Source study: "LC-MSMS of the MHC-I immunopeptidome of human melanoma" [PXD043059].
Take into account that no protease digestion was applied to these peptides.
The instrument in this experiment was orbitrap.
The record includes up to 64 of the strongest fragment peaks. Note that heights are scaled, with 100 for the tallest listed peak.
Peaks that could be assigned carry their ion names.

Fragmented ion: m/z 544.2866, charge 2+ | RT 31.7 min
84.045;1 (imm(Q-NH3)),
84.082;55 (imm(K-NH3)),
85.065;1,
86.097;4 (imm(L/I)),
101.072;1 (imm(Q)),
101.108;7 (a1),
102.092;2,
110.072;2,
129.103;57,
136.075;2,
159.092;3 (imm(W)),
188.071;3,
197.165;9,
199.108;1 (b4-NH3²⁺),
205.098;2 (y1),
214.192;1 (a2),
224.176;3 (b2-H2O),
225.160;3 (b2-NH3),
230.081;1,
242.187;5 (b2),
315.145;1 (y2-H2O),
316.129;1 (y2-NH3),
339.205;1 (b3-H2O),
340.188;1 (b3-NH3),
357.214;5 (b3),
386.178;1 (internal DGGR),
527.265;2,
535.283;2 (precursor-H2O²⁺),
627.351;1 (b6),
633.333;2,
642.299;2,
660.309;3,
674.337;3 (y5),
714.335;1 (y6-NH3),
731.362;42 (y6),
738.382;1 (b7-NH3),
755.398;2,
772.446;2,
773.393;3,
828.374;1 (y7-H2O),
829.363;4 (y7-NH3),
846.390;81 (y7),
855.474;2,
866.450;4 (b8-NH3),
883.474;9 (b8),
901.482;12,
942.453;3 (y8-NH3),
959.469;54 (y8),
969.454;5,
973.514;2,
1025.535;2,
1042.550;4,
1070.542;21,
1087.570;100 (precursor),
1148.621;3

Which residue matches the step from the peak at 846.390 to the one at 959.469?
The gap comes to 113.079. The residue that fits is leucine or isoleucine (L/I), residue mass 113.084.

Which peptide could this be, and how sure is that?
KLDGGRQQW
Probability: 99%
Alternatives: none

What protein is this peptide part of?
Beta-2-syntrophin (SNTB2, Q13425), residues 337 to 345.